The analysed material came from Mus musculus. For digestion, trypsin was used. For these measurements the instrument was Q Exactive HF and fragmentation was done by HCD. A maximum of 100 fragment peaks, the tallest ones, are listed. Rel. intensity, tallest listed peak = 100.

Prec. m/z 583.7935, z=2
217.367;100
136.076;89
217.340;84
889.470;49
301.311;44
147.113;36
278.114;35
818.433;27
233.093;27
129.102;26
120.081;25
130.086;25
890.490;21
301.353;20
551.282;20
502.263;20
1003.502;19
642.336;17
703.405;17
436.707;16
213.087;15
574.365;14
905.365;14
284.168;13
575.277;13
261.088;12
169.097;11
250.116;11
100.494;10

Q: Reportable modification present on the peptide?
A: Negative.

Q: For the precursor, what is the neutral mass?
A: M = (m/z − 1.00728) × 2 = 1165.572 Da.

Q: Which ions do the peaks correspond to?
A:
136.076,Imm-Y
889.470,y8
147.113,y1
278.114,b2
818.433,y7
129.102,y1-H2O
130.086,y1-NH3
502.263,y9(2+)
1003.502,y9
703.405,y6
574.365,y5
575.277,precursor-NH3(2+)
261.088,b2-NH3
250.116,a2

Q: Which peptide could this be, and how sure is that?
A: YNADEARSLK
Certainty: 99%